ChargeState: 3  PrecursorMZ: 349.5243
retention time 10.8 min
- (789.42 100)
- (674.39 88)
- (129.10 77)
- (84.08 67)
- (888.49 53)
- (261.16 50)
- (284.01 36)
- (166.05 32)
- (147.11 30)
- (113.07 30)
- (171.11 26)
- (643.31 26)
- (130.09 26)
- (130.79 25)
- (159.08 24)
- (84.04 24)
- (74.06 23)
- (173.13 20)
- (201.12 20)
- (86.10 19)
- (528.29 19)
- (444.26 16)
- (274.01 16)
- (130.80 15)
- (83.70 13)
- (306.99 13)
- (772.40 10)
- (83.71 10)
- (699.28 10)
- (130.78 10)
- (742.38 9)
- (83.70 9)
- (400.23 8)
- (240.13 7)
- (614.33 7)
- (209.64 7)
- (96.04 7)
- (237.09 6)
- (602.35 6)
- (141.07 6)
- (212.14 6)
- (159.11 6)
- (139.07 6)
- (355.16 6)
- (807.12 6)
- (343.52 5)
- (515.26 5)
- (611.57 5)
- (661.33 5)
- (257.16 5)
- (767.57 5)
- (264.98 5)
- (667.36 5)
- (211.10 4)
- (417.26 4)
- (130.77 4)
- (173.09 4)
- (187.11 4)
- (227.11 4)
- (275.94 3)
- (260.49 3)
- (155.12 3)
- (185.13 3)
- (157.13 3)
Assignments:
- 147.11: y1 +K
- 74.06: y1++
- 674.39: y6
- 789.42: y7 +D
- 888.49: y8 +V
- 159.08: b2 +GT
- 772.40: b8
- 129.10: y1-H2O
- 130.09: y1-NH3
- 257.16: y2-H2O
- 141.07: b2-H2O
- 240.13: b3-H2O
- 355.16: b4-H2O
- 343.52: prec-H2O+++
- 400.23: ARTA internal
- 84.04: Imm-Q-NH3
- 84.08: Imm-K-NH3
First choice: GTVDARTAQK - near certain, 99%
Formula: C42H75N15O16; Theoretical neutral mass: 1045.5516 Da; Mass error: -0.5 ppm; Matched intensity: 50%; Cleavages seen: 5 of 9; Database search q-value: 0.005; Protein match: Plectin (PLEC, Q15149); Species: Homo sapiens; Precursor neutral mass: 1045.551 Da; Stretches of unproven order: G1-T2, A5-A8

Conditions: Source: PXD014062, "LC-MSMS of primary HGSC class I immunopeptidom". Organism(s): Homo sapiens. Sample conditions: material: ovarian tumor tissue; clinical group: high-grade serous ovarian carcinoma; extract: MHC class I immunoprecipitated peptides (W6/32). Peptides analyzed as is, no protease digest. Measurements were performed with Q Exactive HF as the instrument.